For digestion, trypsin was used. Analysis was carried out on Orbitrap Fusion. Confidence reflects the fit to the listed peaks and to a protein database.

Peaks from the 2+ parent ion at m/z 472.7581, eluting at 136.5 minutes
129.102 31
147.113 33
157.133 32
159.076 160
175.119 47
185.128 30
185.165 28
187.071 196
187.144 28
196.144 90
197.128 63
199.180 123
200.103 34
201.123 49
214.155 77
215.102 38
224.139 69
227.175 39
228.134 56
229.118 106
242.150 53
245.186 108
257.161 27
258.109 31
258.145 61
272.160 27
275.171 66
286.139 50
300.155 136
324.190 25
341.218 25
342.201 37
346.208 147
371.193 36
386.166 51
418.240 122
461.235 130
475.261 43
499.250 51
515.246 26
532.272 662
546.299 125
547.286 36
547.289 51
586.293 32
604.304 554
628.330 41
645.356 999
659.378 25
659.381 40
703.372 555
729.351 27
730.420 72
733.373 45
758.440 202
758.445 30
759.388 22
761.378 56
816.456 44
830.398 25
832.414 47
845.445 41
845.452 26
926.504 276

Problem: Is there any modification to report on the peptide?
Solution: None to report.

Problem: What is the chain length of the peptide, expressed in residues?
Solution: Residue count: 9.

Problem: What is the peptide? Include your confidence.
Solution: {"DAIIADAQK": "firm, 99%"}

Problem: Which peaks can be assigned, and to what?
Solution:
  645.36 y6
  532.27 y5
  758.44 y7
  187.07 b2
  159.08 a2
  346.21 y3
  300.16 b3
  461.24 y4
  199.18 II-CO internal
  275.17 y2
  258.15 y2-NH3
  386.17 ADAQ internal
  628.33 y6-NH3
  227.18 II internal
  371.19 IADA internal
  200.10 AQ internal
  147.11 y1
  157.13 AI-CO internal
  258.11 ADA internal
  129.10 y1-H2O
  185.13 AI internal
  257.16 y2-H2O
  272.16 a3
  515.25 y5-NH3

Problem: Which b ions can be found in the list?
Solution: b2 and b3.